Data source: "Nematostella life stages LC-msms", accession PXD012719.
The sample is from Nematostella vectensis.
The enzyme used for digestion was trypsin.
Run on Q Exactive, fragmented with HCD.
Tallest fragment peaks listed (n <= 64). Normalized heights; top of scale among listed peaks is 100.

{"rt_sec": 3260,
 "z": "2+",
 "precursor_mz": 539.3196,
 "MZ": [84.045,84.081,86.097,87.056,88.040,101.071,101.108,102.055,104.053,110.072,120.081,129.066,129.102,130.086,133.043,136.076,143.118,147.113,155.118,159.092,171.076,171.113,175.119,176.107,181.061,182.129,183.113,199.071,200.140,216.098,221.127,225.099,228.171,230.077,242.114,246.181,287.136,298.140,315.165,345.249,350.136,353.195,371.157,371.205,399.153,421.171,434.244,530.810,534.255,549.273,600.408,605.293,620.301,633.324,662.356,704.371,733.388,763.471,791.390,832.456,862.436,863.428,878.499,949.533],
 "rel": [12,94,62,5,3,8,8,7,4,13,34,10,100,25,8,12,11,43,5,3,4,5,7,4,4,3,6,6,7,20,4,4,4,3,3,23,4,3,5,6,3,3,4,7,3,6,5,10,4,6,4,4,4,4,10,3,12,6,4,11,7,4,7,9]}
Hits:
1. KADYAALVVK (99%)
Mods: none
Chemical formula: C50H84N12O14
Matched intensity: 65%
Protein match: Trifunctional purine biosynthetic protein adenosine-3 (NEMVEDRAFT_v1g114087, A7SD96)
Location: 141-150
Assignments: 84.08 immonium K-NH3 | 86.10 immonium L/I | 88.04 immonium D | 101.11 a1 | 129.10 y1-H2O | 130.09 y1-NH3 | 136.08 immonium Y | 147.11 y1 | 182.13 b2-H2O | 183.11 b2-NH3 | 200.14 b2 | 228.17 y2-H2O | 246.18 y2 | 298.14 b3-NH3 | 315.17 b3 | 345.25 y3 | 350.14 internal-ADY | 421.17 internal-ADYA | 530.81 p-NH3++ | 600.41 y6 | 620.30 b6 | 733.39 b7 | 763.47 y7 | 832.46 b8 | 878.50 y8 | 949.53 y9
Probable co-eluting peptide: TNAEIDGMVK [z=2] - 216.10 b2 | 287.14 b3 | 434.24 y4 | 549.27 y5 | 662.36 y6 | 862.44 y8